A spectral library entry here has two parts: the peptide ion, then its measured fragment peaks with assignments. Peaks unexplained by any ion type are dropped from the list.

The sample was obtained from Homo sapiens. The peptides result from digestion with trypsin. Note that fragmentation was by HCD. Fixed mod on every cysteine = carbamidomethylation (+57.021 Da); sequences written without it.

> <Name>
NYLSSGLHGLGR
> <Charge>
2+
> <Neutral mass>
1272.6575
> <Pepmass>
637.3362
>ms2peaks
110.0716:309 <imm(H)>
136.0758:2502 <imm(Y)>
175.1192:387 <y_1>
201.1237:252 <int LS>
232.1404:682 <y_2>
250.1187:8086 <a_2>
261.0871:595 <b_2-NH3>
278.1136:3240 <b_2>
345.2250:317 <y_3>
373.1870:850 <b_3-H2O>
374.1689:689 <b_3-NH3>
391.1976:2812 <b_3>
398.7250:542 <y_8(2+)>
402.2462:2502 <y_4>
442.2410:837 <y_9(2+)>
489.7778:281 <y_10-H2O(2+)>
498.7834:961 <y_10(2+)>
539.3066:2742 <y_5>
580.3152:230 <y_11(2+)>
628.8228:301 <prec-NH3(2+)>
709.4119:2500 <y_7>
778.4326:254 <y_8-H2O>
796.4434:3228 <y_8>
865.4648:612 <y_9-H2O>
883.4746:10000 <y_9>
978.5444:469 <y_10-H2O>
996.5588:4956 <y_10>
Confidence: 0.99

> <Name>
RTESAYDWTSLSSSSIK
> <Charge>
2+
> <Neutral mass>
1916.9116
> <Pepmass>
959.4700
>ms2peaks
129.1024:2301 <y_1-H2O>
130.0864:2298 <y_1-NH3>
147.1129:3955 <y_1>
159.0918:1019 <imm(W)>
260.1965:2432 <y_2>
347.2286:1961 <y_3>
387.1989:877 <b_3>
434.2605:1891 <y_4>
521.2930:1839 <y_5>
590.2578:2194 <b_10-H2O(2+)>
608.3250:2877 <y_6>
646.7981:1505 <b_11-H2O(2+)>
699.3203:934 <b_12(2+)>
708.3318:1474 <b_6>
721.4124:756 <y_7>
806.3314:930 <b_7-NH3>
808.4410:1241 <y_8>
823.3581:10000 <b_7>
909.4874:1040 <y_9>
950.4562:3656 <prec-H2O(2+)>
950.9561:4720 <prec-NH3(2+)>
1009.4377:2356 <b_8>
1095.5671:2738 <y_10>
1110.4841:2872 <b_9>
1179.5051:1983 <b_10-H2O>
1197.5182:2302 <b_10>
1282.6080:1418 <a_11>
1310.6012:2844 <b_11>
1397.6334:1135 <b_12>
1484.6654:837 <b_13>
1640.7190:1182 <b_15-H2O>
1658.7266:1515 <b_15>
1743.8177:920 <y_16-H2O>
1771.8148:1016 <b_16>
Confidence: 0.90

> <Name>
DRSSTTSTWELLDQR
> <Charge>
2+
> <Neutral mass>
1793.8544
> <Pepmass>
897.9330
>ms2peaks
175.1187:926 <y_1>
255.1082:523 <b_2-NH3>
272.1350:351 <b_2>
285.1669:322 <y_2-H2O>
286.1504:651 <y_2-NH3>
303.1769:10000 <y_2>
418.2036:356 <y_3>
644.3716:702 <y_5>
773.4153:253 <y_6>
831.9097:258 <y_14-NH3(2+)>
840.4196:2967 <y_14(2+)>
888.9318:960 <prec-H2O(2+)>
889.4265:1601 <prec-NH3(2+)>
959.4934:289 <y_7>
1060.5406:288 <y_8>
1147.5736:474 <y_9>
1151.4933:748 <b_10>
1248.6176:309 <y_10>
1264.5820:256 <b_11>
1349.6678:345 <y_11>
1377.6630:897 <b_12>
1475.6683:246 <b_13-NH3>
1492.6880:4675 <b_13>
1523.7305:383 <y_13>
Confidence: 0.99

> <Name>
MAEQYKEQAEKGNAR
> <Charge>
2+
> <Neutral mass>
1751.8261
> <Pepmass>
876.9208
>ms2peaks
175.0899:1148 <a_2>
175.1186:1810 <y_1>
203.0851:1658 <b_2>
240.0988:1562 <int EQ-H2O>
258.1082:1863 <int EQ>
329.1474:1507 <int AEQ>
332.1261:1958 <b_3>
417.2196:5200 <y_4>
460.1858:4694 <b_4>
545.3133:6477 <y_5>
565.7966:1928 <y_10(2+)>
647.3336:3183 <y_11(2+)>
702.3582:1342 <y_12-H2O(2+)>
702.8523:3602 <y_12-NH3(2+)>
711.3633:1823 <y_12(2+)>
745.3948:3881 <y_7>
775.8823:1750 <y_13(2+)>
868.4111:4061 <prec-NH3(2+)>
873.4528:6830 <y_8>
880.3901:1351 <b_7>
984.4942:1206 <y_9-H2O>
1002.5008:10000 <y_9>
1130.5907:8735 <y_10>
1293.6449:6064 <y_11>
Confidence: 0.99